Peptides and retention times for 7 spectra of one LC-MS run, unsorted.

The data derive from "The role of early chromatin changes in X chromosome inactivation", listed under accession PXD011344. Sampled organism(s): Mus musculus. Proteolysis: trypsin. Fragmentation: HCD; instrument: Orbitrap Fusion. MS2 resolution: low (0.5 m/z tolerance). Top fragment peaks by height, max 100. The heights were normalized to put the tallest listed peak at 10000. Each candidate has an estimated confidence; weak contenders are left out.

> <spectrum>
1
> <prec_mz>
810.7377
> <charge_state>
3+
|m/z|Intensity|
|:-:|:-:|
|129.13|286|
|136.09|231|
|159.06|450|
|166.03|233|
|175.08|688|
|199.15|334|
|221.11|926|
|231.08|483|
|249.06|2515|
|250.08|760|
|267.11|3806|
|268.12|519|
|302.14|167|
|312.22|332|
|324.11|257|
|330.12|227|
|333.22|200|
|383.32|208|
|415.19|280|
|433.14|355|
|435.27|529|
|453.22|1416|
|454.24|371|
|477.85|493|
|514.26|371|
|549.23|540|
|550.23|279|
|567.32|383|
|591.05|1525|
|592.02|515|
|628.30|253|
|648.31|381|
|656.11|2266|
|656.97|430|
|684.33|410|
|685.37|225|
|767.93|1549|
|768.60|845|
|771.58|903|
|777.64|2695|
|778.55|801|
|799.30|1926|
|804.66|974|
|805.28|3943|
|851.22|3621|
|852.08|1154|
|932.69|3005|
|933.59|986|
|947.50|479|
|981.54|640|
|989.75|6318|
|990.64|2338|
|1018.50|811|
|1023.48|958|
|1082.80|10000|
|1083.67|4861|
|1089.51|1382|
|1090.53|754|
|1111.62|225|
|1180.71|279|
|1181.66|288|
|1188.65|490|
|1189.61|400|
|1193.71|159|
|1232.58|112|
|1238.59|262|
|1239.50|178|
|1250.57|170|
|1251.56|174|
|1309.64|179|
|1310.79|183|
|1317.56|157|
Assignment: EHWNYFGADENLGPVAVSIRR
Certainty: 99%
Peak annotations: imm(Y) 136.09; imm(W) 159.06; y1 175.08; b2-18 249.06; b2 267.11; b3-18 435.27; b3 453.22; b3 isotope 454.24; y9^2 477.85; y4-17 514.26; b4-18 549.23; b4 567.32; y12^2 656.11; y6-17 684.33; y6-17 isotope 685.37; y15-18^2 768.60; y15^2 777.64; p-18^3 804.66; y16^2 851.22; y17^2 932.69; y18^2 989.75; y19^2 1082.80; y11 1181.66; y12 1310.79
Elution time: 61.2 minutes

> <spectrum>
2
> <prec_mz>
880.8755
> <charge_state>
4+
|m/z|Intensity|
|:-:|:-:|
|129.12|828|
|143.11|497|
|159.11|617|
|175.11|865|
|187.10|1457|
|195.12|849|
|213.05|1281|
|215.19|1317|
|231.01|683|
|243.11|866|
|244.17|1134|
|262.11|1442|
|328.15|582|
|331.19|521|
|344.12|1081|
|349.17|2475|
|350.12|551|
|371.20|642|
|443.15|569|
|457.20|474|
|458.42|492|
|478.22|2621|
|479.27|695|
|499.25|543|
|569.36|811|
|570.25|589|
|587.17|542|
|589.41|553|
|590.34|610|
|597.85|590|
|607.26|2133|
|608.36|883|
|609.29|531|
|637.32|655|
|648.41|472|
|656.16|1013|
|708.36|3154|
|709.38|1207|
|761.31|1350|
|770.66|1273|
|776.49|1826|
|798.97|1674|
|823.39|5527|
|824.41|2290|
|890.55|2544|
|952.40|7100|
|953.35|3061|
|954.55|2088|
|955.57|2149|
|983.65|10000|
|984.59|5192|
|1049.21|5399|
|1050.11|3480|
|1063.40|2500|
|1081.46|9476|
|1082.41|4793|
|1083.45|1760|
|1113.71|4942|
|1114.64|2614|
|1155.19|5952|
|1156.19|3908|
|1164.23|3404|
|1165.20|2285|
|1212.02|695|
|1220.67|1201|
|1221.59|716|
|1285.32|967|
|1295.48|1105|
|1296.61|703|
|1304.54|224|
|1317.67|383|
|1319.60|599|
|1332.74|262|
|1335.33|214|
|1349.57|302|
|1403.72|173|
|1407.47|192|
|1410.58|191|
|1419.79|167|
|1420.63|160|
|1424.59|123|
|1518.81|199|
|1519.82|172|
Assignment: AAIDKSYDKPMVDDDDEGMETLEEDTEESSR
Certainty: 99%
Peak annotations: b2 143.11; y1 175.11; y2-18 244.17; y2 262.11; y3-18 331.19; y3 349.17; y3 isotope 350.12; b4 371.20; y4 478.22; y4 isotope 479.27; b5 499.25; b6-17 569.36; y5-17 590.34; y10^2 597.85; y5 607.26; y5 isotope 608.36; y11^2 648.41; b18^3 656.16; y6 708.36; y6 isotope 709.38; b21^3 776.49; y7 823.39; y7 isotope 824.41; b16^2 890.55; y8 952.40; y8 isotope 953.35; b18^2 983.65; b19^2 1049.21; y9-18 1063.40; y9 1081.46; y9 isotope 1082.41; b20^2 1113.71; b21-18^2 1155.19; b21^2 1164.23; b11 or b22^2 1220.67; b23^2 1285.32; y11 1295.48; y11 isotope 1296.61; b12 1319.60; b24^2 1349.57; y12 1424.59
Elution time: 51.8 minutes

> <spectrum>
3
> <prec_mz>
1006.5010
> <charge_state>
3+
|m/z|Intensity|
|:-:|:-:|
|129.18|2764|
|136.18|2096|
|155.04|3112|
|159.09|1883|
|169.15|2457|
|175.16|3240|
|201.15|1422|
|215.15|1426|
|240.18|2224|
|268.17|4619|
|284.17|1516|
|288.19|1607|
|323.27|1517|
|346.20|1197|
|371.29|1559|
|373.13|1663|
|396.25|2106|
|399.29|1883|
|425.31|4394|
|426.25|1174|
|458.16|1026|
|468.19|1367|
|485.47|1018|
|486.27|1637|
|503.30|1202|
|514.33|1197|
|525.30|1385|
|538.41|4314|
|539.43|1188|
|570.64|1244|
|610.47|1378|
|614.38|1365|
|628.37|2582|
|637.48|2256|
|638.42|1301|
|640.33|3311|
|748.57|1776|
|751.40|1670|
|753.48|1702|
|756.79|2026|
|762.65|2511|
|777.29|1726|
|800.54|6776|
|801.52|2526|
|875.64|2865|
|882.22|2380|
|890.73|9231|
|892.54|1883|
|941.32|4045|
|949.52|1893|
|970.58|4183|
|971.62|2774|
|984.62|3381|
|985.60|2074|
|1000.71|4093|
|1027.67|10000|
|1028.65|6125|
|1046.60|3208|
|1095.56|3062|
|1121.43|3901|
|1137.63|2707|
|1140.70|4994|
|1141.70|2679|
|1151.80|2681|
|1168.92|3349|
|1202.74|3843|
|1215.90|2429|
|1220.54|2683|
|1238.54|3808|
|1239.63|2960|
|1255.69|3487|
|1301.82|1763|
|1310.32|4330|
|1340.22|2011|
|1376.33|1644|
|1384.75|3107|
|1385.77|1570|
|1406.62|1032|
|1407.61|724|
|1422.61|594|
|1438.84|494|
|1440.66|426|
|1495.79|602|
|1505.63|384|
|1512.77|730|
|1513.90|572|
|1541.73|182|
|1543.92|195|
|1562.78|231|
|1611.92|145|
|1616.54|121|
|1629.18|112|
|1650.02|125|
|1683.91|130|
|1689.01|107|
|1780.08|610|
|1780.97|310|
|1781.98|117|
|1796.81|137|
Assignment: GPIMSQYDNMTPAVQEDLGGIYVIHLR
Certainty: 99%
Peak annotations: imm(Y) 136.18; b2 155.04; y1 175.16; a3 240.18; b3 268.17; y2 288.19; b4 399.29; y3 425.31; y3 isotope 426.25; b5-18 468.19; b5 486.27; y9^2 514.33; y4 538.41; y4 isotope 539.43; b6 614.38; y5 637.48; b14^2 753.48; y13^2 756.79; b7 777.29; y6 800.54; y6 isotope 801.52; b16^2 or y16-17^2 882.22; y16^2 890.73; b8 892.54; y17^2 941.32; y8 970.58; y8 isotope 971.62; p-18^3 1000.71; y9 1027.67; y9 isotope 1028.65; y20^2 1121.43; y10 1140.70; y10 isotope 1141.70; y21^2 1202.74; b11-18 1220.54; b11 1238.54; b11 isotope 1239.63; y11 1255.69; y23^2 1310.32; y12 1384.75; y12 isotope 1385.77; b13 1406.62; b13 isotope 1407.61; b26^2 1422.61; y13-17 1495.79; b14 1505.63; y13 1512.77; y13 isotope 1513.90; y14 1611.92; y16 1780.08; y16 isotope 1780.97
Elution time: 90.5 minutes

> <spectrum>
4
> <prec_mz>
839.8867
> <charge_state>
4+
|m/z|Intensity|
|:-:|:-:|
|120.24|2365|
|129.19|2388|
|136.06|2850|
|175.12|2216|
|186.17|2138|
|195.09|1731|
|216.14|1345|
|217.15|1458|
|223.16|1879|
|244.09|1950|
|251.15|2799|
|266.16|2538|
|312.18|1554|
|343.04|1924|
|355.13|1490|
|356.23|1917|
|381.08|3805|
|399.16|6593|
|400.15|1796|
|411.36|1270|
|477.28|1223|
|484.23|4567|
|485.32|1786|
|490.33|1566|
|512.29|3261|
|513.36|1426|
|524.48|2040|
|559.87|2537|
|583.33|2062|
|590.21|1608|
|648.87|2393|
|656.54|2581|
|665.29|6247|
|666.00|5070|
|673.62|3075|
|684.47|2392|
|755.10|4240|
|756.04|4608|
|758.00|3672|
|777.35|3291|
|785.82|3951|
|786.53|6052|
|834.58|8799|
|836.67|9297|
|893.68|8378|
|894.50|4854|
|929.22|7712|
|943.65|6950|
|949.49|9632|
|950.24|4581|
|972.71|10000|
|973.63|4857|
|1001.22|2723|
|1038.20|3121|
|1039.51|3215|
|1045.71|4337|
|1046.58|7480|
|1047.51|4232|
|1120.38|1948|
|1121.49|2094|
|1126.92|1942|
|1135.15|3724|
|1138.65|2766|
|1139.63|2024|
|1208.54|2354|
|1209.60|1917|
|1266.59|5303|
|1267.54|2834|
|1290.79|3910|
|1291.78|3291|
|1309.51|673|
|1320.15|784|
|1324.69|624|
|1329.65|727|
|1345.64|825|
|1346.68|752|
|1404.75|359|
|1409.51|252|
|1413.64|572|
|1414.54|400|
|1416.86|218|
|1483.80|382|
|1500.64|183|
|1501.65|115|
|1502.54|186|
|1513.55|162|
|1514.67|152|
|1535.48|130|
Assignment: [Gln->pyro-Glu]-QETGIAGHPTYQFSANTGPAHYMTEGHLAMR
Certainty: 99%
Peak annotations: imm(F) 120.24; imm(Y) 136.06; y1 175.12; b2-18 223.16; y6^2 343.04; b4 399.16; b4 isotope 400.15; y4 490.33; b5 512.29; b5 isotope 513.36; b6 583.33; y18^3 648.87; y11^2 673.62; y6 684.47; b8 777.35; b15^2 786.53; b16-18^2 834.58; y15^2 836.67; y16^2 893.68; y17^2 929.22; y26^3 949.49; y18^2 972.71; y29^3 1039.51; y9 or y19^2 1045.71; b11-18 1120.38; b11-17 1121.49; b11 1138.65; b11 isotope 1139.63; y10 1208.54; y10 isotope 1209.60; b12 1266.59; b12 isotope 1267.54; y23^2 1290.79; y11 1345.64; y11 isotope 1346.68; b13 1413.64; b13 isotope 1414.54; y12 1416.86; b14-17 1483.80; b14 1500.64; b14 isotope 1501.65
Elution time: 55.8 minutes

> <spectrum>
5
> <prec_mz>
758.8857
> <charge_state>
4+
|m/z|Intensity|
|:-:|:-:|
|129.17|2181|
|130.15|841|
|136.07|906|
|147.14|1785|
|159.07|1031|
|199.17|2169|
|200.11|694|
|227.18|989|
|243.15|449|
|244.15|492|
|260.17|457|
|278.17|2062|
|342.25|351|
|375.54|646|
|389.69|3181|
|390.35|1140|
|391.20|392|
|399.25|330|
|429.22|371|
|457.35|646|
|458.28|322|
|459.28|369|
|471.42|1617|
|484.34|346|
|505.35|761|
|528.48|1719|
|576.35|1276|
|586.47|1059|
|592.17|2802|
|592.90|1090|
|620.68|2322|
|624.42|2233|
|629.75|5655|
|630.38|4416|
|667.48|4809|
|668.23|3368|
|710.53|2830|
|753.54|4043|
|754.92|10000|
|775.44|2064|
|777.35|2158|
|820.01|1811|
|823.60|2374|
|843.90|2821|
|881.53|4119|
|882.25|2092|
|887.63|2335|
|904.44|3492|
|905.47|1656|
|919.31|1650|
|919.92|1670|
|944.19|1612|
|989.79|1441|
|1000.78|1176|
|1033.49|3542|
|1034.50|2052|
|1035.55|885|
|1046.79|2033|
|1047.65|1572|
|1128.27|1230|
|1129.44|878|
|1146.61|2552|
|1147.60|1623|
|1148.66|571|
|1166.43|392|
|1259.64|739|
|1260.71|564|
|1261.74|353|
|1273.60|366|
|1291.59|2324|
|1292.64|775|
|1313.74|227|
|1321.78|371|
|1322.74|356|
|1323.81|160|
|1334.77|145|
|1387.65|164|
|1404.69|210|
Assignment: RQNLEHYNGKEFEKLLEEAQANIMK
Certainty: 99%
Peak annotations: a1 129.17; imm(Y) 136.07; y1 147.14; y2-18 260.17; y2 278.17; b6^2 389.69; b3 399.25; b7^2 471.42; a4 484.34; y4 505.35; b8^2 528.48; y5 576.35; b14^3 592.17; b15^3 629.75; y11^2 630.38; b16^3 667.48; b17^3 710.53; b18^3 753.54; y7 775.44; b19^3 777.35; b20^3 820.01; b13^2 or y14-18^2 823.60; b22^3 881.53; b14^2 887.63; y8 904.44; y8 isotope 905.47; b23^3 919.31; b15^2 944.19; y17^2 989.79; b16^2 1000.78; y9 1033.49; y9 isotope 1034.50; y18^2 1046.79; y19^2 1128.27; y10 1146.61; y10 isotope 1147.60; y11 1259.64; y11 isotope 1260.71; b22^2 1321.78; y12 1387.65
Elution time: 62.7 minutes

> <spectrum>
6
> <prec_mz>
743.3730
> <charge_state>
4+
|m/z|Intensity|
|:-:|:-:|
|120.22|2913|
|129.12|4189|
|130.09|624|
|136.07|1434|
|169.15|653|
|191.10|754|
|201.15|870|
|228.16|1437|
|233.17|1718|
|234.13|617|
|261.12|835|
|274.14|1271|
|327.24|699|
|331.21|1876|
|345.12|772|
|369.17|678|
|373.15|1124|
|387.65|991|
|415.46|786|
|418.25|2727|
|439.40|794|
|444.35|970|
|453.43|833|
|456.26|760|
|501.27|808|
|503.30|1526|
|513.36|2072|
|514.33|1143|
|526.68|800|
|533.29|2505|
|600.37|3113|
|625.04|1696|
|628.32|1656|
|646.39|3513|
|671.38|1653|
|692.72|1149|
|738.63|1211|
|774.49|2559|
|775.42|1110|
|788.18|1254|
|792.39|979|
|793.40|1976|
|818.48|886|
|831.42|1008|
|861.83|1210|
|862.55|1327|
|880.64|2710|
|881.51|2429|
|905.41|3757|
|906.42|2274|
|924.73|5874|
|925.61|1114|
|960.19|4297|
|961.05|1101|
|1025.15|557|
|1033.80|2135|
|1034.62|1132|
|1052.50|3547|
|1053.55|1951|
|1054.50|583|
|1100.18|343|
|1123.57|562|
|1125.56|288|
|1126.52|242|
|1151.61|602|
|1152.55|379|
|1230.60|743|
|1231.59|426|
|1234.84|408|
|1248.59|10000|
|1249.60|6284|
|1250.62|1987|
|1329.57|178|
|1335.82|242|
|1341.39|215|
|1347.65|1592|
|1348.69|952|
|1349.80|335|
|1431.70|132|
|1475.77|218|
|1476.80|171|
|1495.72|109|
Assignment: LFKNPCAMFASGEVKVPVGDSFLDSPSK
Certainty: 99%
Peak annotations: imm(F) 120.22; y1-18 129.12; a2 233.17; b2 261.12; y3 331.21; b7^2 387.65; y4 418.25; b8^2 453.43; b4 503.30; b9^2 or y10^2 526.68; y5 533.29; b5 600.37; y12^2 625.04; y6-18 628.32; y6 646.39; y14^2 738.63; b7 774.49; y15^2 788.18; y7 793.40; b16^2 or y25^3 861.83; b8 905.41; b8 isotope 906.42; y18^2 924.73; y19^2 or b18^2 960.19; y20^2 1033.80; y10 or b9 1052.50; b10 1123.57; y22-18^2 1125.56; y11 1151.61; y11 isotope 1152.55; y12-18 1230.60; y24^2 1234.84; y12 1248.59; y12 isotope 1249.60; y13 1347.65; y13 isotope 1348.69; y14 1475.77; y14 isotope 1476.80; b14 1495.72
Elution time: 79.1 minutes

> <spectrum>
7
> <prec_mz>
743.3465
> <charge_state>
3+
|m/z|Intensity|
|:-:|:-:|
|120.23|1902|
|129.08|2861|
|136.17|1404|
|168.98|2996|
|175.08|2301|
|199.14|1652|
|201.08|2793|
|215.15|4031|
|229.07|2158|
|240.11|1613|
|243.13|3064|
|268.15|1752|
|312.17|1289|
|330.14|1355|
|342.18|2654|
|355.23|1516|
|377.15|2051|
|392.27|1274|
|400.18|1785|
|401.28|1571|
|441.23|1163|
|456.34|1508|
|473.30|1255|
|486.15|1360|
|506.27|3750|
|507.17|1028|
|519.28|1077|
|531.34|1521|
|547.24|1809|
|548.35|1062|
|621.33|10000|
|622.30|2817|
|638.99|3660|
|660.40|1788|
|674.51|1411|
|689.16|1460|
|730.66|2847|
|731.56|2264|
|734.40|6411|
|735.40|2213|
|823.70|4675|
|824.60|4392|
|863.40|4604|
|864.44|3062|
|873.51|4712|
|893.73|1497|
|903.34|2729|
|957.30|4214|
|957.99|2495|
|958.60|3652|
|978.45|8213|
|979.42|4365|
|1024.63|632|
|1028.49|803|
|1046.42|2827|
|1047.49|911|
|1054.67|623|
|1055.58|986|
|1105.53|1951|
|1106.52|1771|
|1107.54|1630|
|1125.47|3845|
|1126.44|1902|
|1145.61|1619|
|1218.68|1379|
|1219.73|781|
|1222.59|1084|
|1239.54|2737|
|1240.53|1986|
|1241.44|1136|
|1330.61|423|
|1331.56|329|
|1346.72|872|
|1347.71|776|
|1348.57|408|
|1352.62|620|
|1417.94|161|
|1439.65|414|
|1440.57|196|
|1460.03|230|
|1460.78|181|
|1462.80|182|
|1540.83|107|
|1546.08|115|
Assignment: AAQEFLESLNFDEIDECVR
Certainty: 99%
Peak annotations: imm(F) 120.23; y1 175.08; a3 243.13; y3 377.15; b4 400.18; y4 506.27; y4 isotope 507.17; a5 519.28; b5 547.24; y5 621.33; y5 isotope 622.30; b6 660.40; b12-18^2 674.51; y6 734.40; y6 isotope 735.40; y7 863.40; y7 isotope 864.44; y8 978.45; y8 isotope 979.42; y9 1125.47; y9 isotope 1126.44; y10 1239.54; y10 isotope 1240.53; y11 1352.62; y12 1439.65; y12 isotope 1440.57
Elution time: 101.2 minutes